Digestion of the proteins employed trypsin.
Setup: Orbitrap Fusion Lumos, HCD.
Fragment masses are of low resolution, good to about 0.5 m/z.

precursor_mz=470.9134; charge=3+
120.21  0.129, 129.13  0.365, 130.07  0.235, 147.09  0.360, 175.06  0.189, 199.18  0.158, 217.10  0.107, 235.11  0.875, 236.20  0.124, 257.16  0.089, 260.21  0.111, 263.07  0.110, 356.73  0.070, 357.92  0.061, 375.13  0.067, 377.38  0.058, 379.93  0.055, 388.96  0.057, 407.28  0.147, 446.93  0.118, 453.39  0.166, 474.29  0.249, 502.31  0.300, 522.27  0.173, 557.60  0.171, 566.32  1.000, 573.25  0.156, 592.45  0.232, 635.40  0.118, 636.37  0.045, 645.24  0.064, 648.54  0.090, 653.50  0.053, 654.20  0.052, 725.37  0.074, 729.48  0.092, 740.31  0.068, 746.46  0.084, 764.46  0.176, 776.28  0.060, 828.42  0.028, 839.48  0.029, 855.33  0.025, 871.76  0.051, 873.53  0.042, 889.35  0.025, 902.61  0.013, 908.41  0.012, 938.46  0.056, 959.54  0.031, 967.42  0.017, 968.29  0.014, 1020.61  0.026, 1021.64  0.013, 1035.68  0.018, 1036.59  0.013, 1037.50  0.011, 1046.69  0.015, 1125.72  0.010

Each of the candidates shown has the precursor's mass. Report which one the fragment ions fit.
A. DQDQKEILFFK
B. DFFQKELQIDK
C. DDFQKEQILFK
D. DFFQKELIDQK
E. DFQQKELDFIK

E. How many b and y ions does each candidate match? 2 for A, 7 for B, 7 for C, 6 for D and 14 for E.

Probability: 99%
Explained peaks:
y(1)	147.09
y(2)	260.21
y(3)	407.28
y(4)	522.27
y(5)	635.40
y(6)	764.46
y(7)(2+)	446.93
y(8)	1020.61
y(10)(2+)	648.54
b(2)	263.07
b(6)	776.28
b(6)(2+)	388.96
b(7)	889.35
y(1)-H2O	129.13
y(6)-H2O	746.46
a(2)	235.11
imm F	120.21
y(5)+i	636.37
y(8)+i	1021.64